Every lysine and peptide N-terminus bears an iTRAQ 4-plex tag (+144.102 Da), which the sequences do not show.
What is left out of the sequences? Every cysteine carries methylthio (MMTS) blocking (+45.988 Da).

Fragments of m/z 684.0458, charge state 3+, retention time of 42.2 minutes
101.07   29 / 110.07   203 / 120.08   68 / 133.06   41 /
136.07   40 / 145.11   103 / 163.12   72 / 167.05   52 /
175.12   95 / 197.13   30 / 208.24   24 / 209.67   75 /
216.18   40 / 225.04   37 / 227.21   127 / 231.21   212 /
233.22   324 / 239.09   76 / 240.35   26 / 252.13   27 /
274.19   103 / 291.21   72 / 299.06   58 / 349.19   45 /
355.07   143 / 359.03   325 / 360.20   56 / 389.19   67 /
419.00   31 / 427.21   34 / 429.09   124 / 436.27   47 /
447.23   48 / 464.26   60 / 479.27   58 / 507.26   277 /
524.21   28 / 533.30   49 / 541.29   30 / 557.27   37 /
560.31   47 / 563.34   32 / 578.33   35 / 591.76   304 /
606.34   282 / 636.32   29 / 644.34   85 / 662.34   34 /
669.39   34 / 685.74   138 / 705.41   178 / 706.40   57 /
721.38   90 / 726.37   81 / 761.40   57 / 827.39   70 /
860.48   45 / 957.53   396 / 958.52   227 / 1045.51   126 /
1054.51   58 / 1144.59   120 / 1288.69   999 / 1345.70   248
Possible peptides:
1. GSAFVVPPGHPVVEIASSR: very strong
PTMs: only the fixed ones | Elemental formula: C90[13C]3H148N25[15N]O26 | Theoretical neutral mass: 2049.1129 Da | Error: +1.3 ppm | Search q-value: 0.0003 | Observed mass: 2049.116 Da | Stretches of unproven order: G1-A3, P7-H10, I15-A16
Identified fragments: 957.53 = y9, 606.34 = b5, 507.26 = b4, 1345.70 = y13, 110.07 = immonium H, 705.41 = b6, 145.11 = intact tag, 175.12 = y1, 644.34 = y6-H2O, 120.08 = immonium F, 389.19 = internal PPGH, 479.27 = y9++, 761.40 = y7, 360.20 = b3, 533.30 = y5, 860.48 = y8, 349.19 = y3, 578.33 = a5, 662.34 = y6, 252.13 = internal PPG

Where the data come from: Species listed for the study: Triticum aestivum and Triticum turgidum subsp. durum. Digestion enzyme: trypsin. Acquired on Q Exactive HF.